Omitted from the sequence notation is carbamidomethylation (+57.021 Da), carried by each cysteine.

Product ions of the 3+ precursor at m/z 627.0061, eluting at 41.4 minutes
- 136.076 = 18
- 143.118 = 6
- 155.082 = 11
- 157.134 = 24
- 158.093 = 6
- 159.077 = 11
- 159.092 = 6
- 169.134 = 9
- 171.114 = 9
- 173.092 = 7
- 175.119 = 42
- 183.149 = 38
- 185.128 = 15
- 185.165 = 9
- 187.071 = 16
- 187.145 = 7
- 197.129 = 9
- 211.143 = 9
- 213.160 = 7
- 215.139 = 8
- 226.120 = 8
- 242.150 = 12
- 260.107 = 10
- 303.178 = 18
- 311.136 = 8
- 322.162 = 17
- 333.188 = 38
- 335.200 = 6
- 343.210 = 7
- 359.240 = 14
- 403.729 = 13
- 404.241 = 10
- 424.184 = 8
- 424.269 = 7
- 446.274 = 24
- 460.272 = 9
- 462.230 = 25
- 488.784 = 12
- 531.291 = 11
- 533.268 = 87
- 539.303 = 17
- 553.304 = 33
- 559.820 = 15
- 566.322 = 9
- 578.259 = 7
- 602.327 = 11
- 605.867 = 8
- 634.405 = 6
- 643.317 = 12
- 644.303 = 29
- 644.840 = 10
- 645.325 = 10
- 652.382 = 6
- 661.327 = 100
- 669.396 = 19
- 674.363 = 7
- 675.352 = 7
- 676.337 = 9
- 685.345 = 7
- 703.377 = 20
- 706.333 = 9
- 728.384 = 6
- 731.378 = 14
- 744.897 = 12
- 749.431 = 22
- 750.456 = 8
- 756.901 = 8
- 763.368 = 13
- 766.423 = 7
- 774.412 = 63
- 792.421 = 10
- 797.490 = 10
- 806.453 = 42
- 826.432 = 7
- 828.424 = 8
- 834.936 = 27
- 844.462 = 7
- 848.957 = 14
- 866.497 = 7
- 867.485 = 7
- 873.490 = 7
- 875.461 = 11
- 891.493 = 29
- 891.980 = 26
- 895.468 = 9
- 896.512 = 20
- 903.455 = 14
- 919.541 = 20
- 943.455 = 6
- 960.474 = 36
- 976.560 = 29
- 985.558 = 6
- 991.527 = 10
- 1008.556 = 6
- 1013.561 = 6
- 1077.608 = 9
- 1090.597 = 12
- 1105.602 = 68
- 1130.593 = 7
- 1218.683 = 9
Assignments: 175.119 (y1 +R); 333.188 (y3 +GT); 462.230 (y4 +E); 533.268 (y5 +A); 661.327 (y6 +Q); 774.412 (y7 +I); 903.455 (y8 +E); 960.474 (y9 +G); 1130.593 (y11 +GL); 728.384 (y14++ +PID); 834.936 (y16++ +GR); 211.143 (b2 +PL); 424.269 (b4 +GR); 634.405 (b6 +PI); 749.431 (b7 +D); 806.453 (b8 +G); 403.729 (b8++); 919.541 (b9 +L); 460.272 (b9++); 976.560 (b10 +G); 488.784 (b10++); 1105.602 (b11 +E); 553.304 (b11++); 1218.683 (b12 +I); 158.093 (y1-NH3); 643.317 (y6-H2O); 644.303 (y6-NH3); 322.162 (y6-H2O++); 943.455 (y9-NH3); 826.432 (y16-NH3++); 183.149 (a2); 1077.608 (a11); 143.118 (internal-LG-CO); 159.077 (internal-GT); 171.114 (internal-LG); 187.071 (internal-GE); 242.150 (internal-IQ)
Hits: {"PLGRPIDGLGEIQAEGTR": "firm"}
Modifications: none | Chemical formula: C80H135N25O27 | Calculated monoisotopic mass: 1877.9959 Da | Mass error: +0.3 ppm | Matched intensity: 57% | Bond coverage: 13 of 17 | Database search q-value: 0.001 | Observed mass: 1877.996 Da | Stretches of unproven order: P1-L2, G3-R4, P5-I6, G16-T17

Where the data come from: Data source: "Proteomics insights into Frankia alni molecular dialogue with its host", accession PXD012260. Species sampled: Frankia alni ACN14a. Recorded for this sample: strain: ACN14a. Digestion enzyme: trypsin. MS used: Q Exactive.